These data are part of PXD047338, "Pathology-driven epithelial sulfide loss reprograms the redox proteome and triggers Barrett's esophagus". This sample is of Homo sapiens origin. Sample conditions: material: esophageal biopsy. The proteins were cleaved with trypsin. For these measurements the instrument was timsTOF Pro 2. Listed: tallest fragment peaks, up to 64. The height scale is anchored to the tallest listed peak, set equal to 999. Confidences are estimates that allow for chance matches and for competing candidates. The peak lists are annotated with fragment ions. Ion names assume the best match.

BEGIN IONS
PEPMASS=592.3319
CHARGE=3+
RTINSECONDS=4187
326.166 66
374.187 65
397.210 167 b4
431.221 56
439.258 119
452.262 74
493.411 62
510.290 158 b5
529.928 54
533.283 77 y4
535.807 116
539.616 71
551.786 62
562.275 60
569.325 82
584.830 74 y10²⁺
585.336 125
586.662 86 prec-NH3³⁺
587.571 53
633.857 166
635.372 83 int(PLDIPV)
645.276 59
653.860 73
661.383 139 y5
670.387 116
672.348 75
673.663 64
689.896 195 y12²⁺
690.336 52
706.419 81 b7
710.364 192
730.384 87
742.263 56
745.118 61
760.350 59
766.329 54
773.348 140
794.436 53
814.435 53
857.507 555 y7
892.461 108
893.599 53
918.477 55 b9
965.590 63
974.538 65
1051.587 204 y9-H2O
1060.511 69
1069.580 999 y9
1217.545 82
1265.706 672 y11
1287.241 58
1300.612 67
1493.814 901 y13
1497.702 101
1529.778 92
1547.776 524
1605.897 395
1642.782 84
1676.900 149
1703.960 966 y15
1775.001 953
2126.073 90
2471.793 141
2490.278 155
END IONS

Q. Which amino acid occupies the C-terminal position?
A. Lysine [K].

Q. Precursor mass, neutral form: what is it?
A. 1773.974 Da, found by subtracting 1.00728 from the m/z and multiplying the difference by 3.

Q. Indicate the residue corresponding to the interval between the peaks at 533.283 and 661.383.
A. gap=128.100; residue=lysine (K); residue mass=128.095

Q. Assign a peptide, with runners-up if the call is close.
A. APLDIPVPDPVKEKEK
Probability: 99%
Other candidates: none

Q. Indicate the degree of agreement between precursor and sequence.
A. The expected m/z is 592.3365, making the error -7.8 ppm.

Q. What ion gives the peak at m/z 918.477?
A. m/z 918.477, ion b9, the first 9 residues (APLDIPVPD), charge 1+.

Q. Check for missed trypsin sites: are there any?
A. Missed cleavage count: 2; located after K12 and K14.

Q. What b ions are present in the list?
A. b4, b5, b7 and b9.